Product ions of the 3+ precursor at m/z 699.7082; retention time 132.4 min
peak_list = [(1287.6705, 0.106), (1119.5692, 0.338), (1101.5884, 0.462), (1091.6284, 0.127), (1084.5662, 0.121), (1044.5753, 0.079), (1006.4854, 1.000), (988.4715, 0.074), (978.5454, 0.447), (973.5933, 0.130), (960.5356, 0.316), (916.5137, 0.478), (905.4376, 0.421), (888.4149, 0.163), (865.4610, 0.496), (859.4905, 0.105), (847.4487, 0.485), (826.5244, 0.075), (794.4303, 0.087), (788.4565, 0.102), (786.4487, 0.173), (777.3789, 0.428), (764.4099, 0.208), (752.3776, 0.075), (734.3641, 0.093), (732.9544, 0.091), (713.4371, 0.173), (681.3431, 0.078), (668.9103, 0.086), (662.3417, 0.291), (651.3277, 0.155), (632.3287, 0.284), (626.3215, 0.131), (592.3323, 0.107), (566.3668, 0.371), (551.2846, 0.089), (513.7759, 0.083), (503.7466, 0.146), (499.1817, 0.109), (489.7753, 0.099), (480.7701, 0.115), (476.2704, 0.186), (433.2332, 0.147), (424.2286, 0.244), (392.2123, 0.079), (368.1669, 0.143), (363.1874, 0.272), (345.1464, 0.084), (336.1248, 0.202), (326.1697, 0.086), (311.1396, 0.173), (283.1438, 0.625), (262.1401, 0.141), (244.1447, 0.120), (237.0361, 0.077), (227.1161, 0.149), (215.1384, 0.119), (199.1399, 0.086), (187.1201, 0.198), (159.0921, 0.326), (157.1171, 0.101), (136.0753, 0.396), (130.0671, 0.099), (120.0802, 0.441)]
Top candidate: IAPHTMITLLTQDWLTDK (prob. 0.99)
Modified residues: none
Chemical formula: C95H153N23O28S
Precursor error: +2.5 ppm
Backbone bonds with an ion: 10 of 17
Neutral mass: 2096.103 Da
Order taken from the database: I1-M6, D13-W14, D17-K18
Peak identities: 1006.4854: y8; 865.4610: b8; 847.4487: b8-H2O; 978.5454: b9; 777.3789: y6; 905.4376: y7; 1119.5692: y9; 159.0921: imm W; 960.5356: b9-H2O; 363.1874: y3; 424.2286: b8-H2O++; 764.4099: b7; 476.2704: y4; 888.4149: y7-NH3; 651.3277: b6; 433.2332: b8++; 503.7466: y8++; 262.1401: y2; 1091.6284: b10; 215.1384: int. IT; 480.7701: b9-H2O++; 489.7753: b9++; 551.2846: y9-H2O++; 326.1697: b6++; 681.3431: int. PHTMIT; 988.4715: y8-H2O

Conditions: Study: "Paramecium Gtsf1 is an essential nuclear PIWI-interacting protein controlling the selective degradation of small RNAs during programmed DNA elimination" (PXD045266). The sample was obtained from Paramecium triaurelia. Peptides were produced with trypsin as the protease. Instrument of acquisition: LTQ Orbitrap Elite.